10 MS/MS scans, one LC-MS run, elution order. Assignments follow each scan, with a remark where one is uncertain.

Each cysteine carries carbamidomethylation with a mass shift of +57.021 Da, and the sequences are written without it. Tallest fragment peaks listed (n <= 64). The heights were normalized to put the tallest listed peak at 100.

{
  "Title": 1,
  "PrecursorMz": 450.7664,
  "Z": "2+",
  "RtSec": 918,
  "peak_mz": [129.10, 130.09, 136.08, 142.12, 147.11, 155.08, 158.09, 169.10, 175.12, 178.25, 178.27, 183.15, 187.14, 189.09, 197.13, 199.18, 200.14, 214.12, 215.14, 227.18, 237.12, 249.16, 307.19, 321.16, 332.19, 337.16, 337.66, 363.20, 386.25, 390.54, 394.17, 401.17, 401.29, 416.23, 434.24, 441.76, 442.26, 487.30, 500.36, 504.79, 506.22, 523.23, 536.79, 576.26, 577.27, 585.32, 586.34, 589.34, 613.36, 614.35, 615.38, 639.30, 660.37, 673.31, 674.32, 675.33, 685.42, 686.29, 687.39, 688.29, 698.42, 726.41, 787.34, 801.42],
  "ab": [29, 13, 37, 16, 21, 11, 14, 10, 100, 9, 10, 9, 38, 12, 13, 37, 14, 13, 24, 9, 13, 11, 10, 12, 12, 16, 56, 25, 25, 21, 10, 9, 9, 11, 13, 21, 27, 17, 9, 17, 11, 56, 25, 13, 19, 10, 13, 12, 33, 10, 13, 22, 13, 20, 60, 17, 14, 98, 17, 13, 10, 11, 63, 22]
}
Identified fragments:
175.12 y1 +R
401.29 y3 +IL
500.36 y4 +V
615.38 y5 +D
386.25 y6++ +R
401.17 b3 +ERD
726.41 b6 +VIL
158.09 y1-NH3
698.42 a6
441.76 precursor-H2O++
Assignment: ERDVILR [65%]

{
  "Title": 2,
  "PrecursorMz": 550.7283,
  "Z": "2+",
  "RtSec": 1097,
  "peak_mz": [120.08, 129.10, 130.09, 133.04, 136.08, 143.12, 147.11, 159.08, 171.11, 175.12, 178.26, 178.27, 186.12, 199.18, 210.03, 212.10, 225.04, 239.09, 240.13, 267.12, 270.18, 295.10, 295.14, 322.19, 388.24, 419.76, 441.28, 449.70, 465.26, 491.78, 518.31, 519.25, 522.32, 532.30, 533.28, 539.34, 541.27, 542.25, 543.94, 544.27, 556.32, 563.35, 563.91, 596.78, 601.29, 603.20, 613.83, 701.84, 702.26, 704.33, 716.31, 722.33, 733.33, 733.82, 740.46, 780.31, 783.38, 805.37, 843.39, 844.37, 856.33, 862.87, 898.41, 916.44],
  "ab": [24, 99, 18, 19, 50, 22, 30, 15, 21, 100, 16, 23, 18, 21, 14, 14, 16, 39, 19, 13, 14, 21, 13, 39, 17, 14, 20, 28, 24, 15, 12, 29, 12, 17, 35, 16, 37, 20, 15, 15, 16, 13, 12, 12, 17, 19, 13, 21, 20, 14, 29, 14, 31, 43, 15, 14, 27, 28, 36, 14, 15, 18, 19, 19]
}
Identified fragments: none
Assignment: none found

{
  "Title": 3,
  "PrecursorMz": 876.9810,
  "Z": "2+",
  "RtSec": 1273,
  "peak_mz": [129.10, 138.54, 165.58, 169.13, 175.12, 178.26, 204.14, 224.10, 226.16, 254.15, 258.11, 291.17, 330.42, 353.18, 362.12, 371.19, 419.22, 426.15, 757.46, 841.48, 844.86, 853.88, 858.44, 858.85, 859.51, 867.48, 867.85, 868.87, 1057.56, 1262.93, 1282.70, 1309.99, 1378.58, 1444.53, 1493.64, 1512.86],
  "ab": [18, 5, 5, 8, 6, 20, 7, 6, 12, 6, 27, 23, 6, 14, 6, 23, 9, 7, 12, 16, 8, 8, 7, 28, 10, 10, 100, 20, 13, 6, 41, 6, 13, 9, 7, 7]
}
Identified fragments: none
Assignment: unknown

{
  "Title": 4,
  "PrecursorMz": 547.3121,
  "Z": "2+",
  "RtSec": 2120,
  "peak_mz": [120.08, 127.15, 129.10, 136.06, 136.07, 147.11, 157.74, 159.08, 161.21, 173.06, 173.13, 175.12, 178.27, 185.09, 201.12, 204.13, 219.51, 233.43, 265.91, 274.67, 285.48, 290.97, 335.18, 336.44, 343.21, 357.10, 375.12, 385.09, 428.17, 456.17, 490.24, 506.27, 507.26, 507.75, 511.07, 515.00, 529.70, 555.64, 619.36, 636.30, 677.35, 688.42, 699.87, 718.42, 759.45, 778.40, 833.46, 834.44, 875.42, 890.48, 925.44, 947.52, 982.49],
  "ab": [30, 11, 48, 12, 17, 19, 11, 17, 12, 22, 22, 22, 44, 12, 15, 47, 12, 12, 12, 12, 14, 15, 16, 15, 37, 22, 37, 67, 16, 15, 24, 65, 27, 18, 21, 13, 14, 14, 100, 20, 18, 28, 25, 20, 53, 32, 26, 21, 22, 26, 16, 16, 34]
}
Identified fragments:
147.11 y1 +K
204.13 y2 +G
335.18 y3 +M
688.42 b6
759.45 b7 +A
947.52 b9 +MG
129.10 y1-H2O
120.08 immonium F
Assignment: RATVFLAMGK [70%]
Likely also present: DGSDVIYPAR [z=2] - b2 173.06, y1 175.12, y3 343.21, b4 375.12, y4 506.27, y5 619.36, y6 718.42, y7 833.46

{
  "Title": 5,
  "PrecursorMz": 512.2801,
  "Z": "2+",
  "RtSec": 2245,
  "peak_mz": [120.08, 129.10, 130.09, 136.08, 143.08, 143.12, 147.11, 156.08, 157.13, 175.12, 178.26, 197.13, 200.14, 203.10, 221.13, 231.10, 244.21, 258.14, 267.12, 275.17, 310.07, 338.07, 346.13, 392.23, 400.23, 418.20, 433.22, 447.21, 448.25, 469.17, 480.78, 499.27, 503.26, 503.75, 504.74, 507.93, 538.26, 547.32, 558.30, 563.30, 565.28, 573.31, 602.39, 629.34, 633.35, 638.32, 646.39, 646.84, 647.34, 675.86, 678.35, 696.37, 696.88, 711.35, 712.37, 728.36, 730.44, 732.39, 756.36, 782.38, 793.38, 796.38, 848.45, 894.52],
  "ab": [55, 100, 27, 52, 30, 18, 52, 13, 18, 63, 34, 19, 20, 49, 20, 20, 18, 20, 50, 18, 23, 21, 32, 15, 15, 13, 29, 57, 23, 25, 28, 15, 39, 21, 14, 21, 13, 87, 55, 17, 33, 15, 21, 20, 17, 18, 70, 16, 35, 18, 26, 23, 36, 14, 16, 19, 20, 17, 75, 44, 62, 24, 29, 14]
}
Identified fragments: none
Assignment: none found

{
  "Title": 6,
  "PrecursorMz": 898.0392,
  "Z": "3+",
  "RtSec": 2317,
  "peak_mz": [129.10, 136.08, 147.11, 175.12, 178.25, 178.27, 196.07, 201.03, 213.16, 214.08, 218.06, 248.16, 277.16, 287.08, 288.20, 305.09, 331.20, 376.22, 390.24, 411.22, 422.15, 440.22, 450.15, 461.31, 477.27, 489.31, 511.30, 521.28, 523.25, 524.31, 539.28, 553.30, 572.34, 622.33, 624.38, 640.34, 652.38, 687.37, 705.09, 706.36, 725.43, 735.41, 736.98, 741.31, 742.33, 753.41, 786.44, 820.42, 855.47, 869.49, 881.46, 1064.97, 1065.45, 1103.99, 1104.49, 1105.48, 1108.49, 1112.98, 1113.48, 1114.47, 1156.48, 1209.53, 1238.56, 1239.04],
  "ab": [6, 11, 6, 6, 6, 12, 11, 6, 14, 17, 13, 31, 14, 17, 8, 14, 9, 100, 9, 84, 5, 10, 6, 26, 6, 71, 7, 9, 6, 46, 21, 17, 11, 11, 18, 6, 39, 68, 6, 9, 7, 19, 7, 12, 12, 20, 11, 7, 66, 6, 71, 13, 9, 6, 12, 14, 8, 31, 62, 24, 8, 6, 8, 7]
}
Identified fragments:
147.11 y1 +K
248.16 y2 +T
521.28 y4 +CI
706.36 y6 +GQ
1108.49 y9 +CQN
1209.53 y10 +T
1112.98 y18++
218.06 b2 +GC
305.09 b3 +S
129.10 y1-H2O
1103.99 y18-H2O++
287.08 b3-H2O
450.15 b4-H2O
136.08 immonium Y
1104.49 y18-H2O++ 13C
1113.48 y18++ 13C
Assignment: GCSYPPCRDDQFTCQNGQCITK [90%]
Share of listed intensity explained: 20%; Cleavages seen: 9 of 21; Organism: Mus musculus; Order not shown by the fragments: G1-C2, P5-F12, C14-N16, G17-Q18, C19-I20

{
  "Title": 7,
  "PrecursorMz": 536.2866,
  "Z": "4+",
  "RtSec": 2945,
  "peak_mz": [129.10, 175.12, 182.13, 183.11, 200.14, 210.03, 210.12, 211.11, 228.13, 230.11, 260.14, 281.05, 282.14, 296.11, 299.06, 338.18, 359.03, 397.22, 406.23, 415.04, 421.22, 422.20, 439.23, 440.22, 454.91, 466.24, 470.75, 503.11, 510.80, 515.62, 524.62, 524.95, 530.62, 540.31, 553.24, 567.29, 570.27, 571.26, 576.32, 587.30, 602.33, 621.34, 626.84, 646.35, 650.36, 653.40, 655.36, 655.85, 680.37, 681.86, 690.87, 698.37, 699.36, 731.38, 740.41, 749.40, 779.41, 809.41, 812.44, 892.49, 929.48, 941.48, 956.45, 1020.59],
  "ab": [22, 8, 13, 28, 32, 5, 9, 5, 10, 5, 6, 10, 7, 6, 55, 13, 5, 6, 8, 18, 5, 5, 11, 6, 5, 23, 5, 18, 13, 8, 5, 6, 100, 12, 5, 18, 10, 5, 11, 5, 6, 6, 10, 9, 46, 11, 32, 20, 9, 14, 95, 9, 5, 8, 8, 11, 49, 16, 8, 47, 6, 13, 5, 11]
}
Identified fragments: none
Assignment: unknown
Part of the spectrum fits: SGKGPILM(ox)ELQTYR [z=3] - y1 175.12, y2 338.18, y3 439.23, b6 540.31, y4 567.29, b7 653.40, y5 680.37, y6 809.41, b9 929.48, y7 956.45

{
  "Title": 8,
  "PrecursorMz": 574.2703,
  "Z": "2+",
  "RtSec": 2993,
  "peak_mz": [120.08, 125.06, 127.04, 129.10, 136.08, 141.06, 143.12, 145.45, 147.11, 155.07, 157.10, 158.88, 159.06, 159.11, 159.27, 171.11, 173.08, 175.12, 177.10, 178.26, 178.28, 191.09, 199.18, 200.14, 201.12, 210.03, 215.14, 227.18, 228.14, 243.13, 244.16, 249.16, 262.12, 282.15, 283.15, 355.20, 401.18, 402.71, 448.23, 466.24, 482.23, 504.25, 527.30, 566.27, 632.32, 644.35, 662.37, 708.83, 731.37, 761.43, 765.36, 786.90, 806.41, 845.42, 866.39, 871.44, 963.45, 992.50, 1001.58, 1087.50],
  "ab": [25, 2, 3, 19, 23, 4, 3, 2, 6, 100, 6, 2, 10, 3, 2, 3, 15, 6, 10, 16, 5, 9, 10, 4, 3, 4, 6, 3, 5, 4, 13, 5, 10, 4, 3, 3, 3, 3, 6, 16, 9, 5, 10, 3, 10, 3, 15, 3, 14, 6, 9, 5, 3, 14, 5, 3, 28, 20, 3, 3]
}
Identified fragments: none
Assignment: no peptide assigned

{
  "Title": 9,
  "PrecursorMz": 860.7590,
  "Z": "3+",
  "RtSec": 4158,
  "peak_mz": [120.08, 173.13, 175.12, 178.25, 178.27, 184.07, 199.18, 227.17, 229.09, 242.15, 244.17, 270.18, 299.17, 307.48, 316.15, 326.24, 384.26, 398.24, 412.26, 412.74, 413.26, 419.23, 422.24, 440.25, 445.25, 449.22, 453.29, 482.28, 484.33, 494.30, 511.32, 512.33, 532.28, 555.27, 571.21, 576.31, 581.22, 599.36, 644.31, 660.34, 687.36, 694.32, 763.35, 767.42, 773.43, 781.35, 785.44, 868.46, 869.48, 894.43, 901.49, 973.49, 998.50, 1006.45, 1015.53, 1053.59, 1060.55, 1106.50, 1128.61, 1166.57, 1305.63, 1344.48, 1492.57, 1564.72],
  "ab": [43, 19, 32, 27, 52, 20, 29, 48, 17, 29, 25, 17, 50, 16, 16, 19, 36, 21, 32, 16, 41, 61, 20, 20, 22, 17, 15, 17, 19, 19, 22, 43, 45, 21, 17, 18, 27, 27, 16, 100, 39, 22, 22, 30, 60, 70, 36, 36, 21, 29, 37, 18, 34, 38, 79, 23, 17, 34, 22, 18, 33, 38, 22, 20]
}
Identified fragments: none
Assignment: unidentified

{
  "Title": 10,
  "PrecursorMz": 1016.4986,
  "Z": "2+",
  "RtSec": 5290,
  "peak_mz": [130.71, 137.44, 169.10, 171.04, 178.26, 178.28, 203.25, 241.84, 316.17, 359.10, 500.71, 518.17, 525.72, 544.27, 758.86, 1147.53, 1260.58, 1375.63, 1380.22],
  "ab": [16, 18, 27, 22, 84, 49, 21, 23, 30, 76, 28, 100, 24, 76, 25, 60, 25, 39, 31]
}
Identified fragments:
1147.53 y10
1375.63 y12 +DI
544.27 b5
316.17 int. PAF
Assignment: (ac)-SVPAFIDISEEDQAAELR [60%]

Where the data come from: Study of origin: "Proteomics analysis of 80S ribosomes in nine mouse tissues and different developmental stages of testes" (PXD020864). The sample was prepared from Mus musculus. Proteolytic enzyme: trypsin. Mass spectrometer Orbitrap Fusion Lumos, fragmentation HCD.